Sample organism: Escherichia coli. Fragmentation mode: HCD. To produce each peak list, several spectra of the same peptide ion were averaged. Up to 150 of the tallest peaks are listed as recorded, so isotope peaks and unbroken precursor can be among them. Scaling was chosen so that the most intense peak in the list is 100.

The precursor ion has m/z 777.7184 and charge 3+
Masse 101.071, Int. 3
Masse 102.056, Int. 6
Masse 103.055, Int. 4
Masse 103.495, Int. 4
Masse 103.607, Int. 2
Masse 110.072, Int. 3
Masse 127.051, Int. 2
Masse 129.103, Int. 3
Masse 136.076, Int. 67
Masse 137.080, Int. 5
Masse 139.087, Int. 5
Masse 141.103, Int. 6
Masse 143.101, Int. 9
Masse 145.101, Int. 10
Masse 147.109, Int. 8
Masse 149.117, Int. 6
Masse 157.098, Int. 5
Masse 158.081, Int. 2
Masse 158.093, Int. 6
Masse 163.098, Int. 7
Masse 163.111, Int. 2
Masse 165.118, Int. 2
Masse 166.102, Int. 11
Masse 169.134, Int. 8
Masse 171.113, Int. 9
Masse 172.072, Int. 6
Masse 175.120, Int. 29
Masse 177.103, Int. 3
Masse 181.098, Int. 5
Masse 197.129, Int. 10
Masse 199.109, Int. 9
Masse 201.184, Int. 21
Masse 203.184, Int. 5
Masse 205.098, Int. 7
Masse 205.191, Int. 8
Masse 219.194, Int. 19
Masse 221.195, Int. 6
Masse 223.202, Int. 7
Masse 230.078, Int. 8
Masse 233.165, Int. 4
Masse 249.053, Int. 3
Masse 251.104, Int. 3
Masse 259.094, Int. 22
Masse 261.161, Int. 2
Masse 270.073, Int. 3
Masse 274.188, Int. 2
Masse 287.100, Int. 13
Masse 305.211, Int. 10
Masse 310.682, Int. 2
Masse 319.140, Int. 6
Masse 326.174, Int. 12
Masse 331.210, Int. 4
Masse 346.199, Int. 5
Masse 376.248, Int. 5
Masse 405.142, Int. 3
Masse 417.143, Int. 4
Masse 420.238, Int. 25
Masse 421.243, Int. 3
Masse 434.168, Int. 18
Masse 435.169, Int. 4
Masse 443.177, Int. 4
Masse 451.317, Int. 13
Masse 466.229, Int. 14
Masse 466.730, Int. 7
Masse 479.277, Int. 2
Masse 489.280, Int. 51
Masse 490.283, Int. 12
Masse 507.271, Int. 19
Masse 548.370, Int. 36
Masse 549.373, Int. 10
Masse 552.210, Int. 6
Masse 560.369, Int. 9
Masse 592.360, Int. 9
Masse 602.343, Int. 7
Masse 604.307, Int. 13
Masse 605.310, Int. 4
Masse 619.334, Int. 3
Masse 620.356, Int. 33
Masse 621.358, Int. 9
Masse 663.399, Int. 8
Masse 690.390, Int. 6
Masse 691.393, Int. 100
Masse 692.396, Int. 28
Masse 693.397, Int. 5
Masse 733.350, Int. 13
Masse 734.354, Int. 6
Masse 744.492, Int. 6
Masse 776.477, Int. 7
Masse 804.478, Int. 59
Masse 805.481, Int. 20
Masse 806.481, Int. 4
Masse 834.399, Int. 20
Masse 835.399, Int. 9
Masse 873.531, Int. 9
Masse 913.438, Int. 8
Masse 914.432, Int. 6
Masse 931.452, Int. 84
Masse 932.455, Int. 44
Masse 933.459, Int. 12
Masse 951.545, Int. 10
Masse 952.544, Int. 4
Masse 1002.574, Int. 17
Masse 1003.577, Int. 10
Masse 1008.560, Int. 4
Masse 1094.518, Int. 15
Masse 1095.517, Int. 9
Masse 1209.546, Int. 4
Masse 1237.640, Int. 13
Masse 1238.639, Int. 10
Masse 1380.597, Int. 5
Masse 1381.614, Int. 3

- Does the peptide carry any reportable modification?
  Yes (an iTRAQ 8-plex tag on the N-terminus).

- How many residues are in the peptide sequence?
  It contains 19 residues.

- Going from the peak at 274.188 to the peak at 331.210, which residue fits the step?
  The step is 57.022; glycine (G) has residue mass 57.021 and matches it.

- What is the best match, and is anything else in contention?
  1. [iTRAQ8plex]-DSLAIFGNDYPTEDGTGVR - 99%

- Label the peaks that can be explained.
  102.056 is imm(E); 129.103 is internal GV-28; 136.076 is imm(Y); 137.080 is imm(Y) 13C; 157.098 is internal GV; 158.093 is y1-17; 171.113 is internal PT-28; 172.072 is internal GN; 175.120 is y1; 177.103 is internal FG-28; 181.098 is internal PT-18; 199.109 is internal PT; 205.098 is internal FG; 230.078 is internal ND; 233.165 is internal IF-28; 261.161 is internal IF; 274.188 is y2; 287.100 is internal GND; 305.211 is intact tag; 319.140 is internal FGN; 331.210 is y3; 420.238 is b1; 421.243 is b1 13C; 434.168 is internal FGND; 435.169 is internal FGND 13C; 443.177 is internal PTED; 466.229 is y9^2; 466.730 is y9^2 13C; 479.277 is a2; 489.280 is y5; 490.283 is y5 13C; 507.271 is b2; 592.360 is a3; 602.343 is b3-18; 604.307 is y6; 605.310 is y6 13C; 620.356 is b3; 621.358 is b3 13C; 663.399 is a4; 691.393 is b4; 692.396 is b4 13C; 693.397 is b4 13C2; 733.350 is y7; 734.354 is y7 13C; 776.477 is a5; 804.478 is b5; 805.481 is b5 13C; 806.481 is b5 13C2; 834.399 is y8; 835.399 is y8 13C; 913.438 is y9-18; 914.432 is y9-18 13C; 931.452 is y9; 932.455 is y9 13C; 933.459 is y9 13C2; 951.545 is b6; 952.544 is b6 13C; 1008.560 is b7; 1094.518 is y10; 1095.517 is y10 13C; 1209.546 is y11; 1237.640 is b9; 1238.639 is b9 13C; 1380.597 is y13; 1381.614 is y13 13C

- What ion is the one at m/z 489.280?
  For m/z 489.280, the assignment is y5: the last 5 residues (GTGVR), charge 1+.

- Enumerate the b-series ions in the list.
  b1, b2, b3, b4, b5, b6, b7 and b9.

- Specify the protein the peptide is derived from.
  UDP-glucose 4-epimerase (galE, P09147), residues 213 to 231.

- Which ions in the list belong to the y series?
  y1, y2, y3, y5, y6, y7, y8, y9, y10, y11 and y13.